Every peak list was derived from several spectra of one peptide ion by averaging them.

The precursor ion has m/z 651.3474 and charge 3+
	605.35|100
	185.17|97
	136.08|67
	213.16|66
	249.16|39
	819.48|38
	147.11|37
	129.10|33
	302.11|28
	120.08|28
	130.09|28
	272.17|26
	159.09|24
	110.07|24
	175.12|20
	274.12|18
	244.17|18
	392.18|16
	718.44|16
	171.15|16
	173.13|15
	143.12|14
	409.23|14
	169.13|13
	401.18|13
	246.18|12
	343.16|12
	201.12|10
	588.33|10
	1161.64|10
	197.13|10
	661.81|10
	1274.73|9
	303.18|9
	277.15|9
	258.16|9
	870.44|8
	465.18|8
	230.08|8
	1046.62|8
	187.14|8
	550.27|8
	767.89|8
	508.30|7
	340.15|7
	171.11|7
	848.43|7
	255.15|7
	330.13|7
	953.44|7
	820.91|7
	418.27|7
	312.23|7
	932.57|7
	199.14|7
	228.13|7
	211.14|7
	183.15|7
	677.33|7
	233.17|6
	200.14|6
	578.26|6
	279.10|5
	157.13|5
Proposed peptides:
* LYDWVLDN(+0.98)ITIPVHPR (prob. 99%)
PTMs: deamidation on N8
Calculated monoisotopic mass: 1951.0203 Da
Share of listed intensity explained: 65%
Bond coverage: 12 of 15
Protein match: Glutamine--tRNA ligase (glnS, P00962)
Species: Escherichia coli
What each peak is:
  110.07 H immonium
  136.08 Y immonium
  159.09 W immonium
  169.13 PV-CO internal
  175.12 y1
  183.15 IP-CO internal
  185.17 VL-CO internal
  197.13 PV internal
  211.14 IP internal
  213.16 VL internal
  249.16 a2
  255.15 y2-NH3
  272.17 y2
  274.12 DW-CO internal
  277.15 b2
  279.10 YD internal
  302.11 DW internal
  303.18 y5++
  392.18 b3
  401.18 DWV internal
  409.23 y3
  465.18 YDW internal
  508.30 y4
  550.27 a4
  578.26 b4
  588.33 y5-NH3
  605.35 y5
  677.33 b5
  718.44 y6
  819.48 y7
  932.57 y8

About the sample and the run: Sampled organism(s): Escherichia coli. MS2 fragmentation method: HCD.